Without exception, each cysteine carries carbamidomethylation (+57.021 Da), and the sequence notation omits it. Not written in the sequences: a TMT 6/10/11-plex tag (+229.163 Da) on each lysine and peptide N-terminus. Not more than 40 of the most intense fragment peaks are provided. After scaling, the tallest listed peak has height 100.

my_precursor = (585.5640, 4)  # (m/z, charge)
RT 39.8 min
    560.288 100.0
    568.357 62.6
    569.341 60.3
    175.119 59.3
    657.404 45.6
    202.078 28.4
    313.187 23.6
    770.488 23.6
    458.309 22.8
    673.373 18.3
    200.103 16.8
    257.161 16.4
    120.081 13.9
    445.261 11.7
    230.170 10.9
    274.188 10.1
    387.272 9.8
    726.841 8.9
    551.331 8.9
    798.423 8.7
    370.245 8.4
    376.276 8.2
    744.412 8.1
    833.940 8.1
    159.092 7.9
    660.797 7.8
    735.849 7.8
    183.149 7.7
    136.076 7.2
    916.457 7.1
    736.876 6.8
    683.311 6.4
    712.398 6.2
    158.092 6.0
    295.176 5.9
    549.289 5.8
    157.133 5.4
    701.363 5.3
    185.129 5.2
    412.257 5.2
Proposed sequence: not identified
Neutral mass: 2338.227 Da

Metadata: The sample was obtained from Chryseobacterium sp. P567. Conditions of this sample: strain: WX1; material: cells; time: 24 h; medium: doxycycline degradation medium. The digest was prepared with trypsin. Note that the data were acquired on Orbitrap Exploris 480 with HCD fragmentation.